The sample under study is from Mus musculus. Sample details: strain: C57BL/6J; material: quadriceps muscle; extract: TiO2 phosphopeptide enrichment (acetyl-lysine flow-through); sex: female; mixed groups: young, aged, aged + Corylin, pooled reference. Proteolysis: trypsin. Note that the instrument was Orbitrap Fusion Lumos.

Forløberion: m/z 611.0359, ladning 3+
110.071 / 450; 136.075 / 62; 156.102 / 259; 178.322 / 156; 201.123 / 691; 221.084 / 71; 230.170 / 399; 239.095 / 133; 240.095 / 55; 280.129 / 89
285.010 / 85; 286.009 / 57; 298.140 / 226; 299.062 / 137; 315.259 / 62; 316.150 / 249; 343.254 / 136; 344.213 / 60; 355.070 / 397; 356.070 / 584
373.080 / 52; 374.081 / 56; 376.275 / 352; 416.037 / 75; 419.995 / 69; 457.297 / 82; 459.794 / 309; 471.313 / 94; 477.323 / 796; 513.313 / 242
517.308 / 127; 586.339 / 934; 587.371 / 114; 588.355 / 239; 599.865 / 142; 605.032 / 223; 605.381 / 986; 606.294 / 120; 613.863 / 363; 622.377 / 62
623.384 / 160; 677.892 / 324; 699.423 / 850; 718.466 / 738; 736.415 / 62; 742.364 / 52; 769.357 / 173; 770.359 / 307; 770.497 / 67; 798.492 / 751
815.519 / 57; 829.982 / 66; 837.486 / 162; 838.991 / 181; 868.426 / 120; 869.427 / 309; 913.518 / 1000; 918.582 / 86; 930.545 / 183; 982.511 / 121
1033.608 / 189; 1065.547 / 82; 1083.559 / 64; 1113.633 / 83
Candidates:
* [TMT6plex]-LQDLVDK[Lactyl]LQTK[TMT6plex] | 75%
Precursor neutral mass: 1830.086 Da
Identified fragments: 913.518 b6; 605.381 y3; 586.339 b3; 699.423 b4; 477.323 y2; 798.492 b5; 718.466 y4; 230.170 whole tag; 613.863 b8^2+; 376.275 y1; 677.892 b9^2+; 459.794 y5^2+; 316.150 int. DK[Lactyl]; 588.355 y3-NH3; 605.032 p-H2O^3+; 1033.608 y6; 623.384 y8^2+; 343.254 b1; 517.308 y6^2+; 587.371 y3-H2O; 471.313 b2; 918.582 y5; 1113.633 b7; 770.497 a5; 736.415 y10-NH3^2+; 315.259 a1